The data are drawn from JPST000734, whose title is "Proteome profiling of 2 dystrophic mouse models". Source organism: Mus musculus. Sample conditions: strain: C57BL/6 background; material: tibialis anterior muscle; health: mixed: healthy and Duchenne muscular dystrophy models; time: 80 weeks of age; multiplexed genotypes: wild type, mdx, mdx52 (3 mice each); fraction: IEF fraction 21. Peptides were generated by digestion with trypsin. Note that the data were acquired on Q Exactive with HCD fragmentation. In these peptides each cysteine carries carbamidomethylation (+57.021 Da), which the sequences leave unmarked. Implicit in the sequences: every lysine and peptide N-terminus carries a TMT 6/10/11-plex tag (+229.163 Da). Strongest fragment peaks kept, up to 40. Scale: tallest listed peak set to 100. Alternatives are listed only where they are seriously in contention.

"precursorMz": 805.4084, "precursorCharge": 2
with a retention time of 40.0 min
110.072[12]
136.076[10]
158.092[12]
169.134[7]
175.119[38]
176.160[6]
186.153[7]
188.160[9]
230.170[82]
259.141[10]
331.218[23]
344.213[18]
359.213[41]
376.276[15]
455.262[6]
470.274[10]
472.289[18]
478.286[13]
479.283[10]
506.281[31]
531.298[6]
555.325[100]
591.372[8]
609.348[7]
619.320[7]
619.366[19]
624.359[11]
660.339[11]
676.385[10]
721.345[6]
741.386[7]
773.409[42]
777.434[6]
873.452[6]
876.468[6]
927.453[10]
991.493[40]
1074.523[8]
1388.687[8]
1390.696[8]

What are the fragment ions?
555.325 [y5-CH4SO]; 230.170 [tag ion]; 773.409 [p-CH4SO²⁺]; 359.213 [b1]; 991.493 [b7]; 175.119 [y1]; 506.281 [b2]; 331.218 [a1]; 619.366 [b3]; 472.289 [y4]; 478.286 [a2]; 158.092 [y1-NH3]; 259.141 [y2-NH3]; 676.385 [b4]; 927.453 [y9-CH4SO]; 591.372 [a3]; 619.320 [y5]; 741.386 [y7-CH4SO]; 455.262 [y4-NH3]; 876.468 [b6]

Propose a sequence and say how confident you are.
  EFLGEADM(+15.99)PVTR	very high

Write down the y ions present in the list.
y1, y4 and y5.

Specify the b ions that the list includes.
b1, b2, b3, b4, b6 and b7.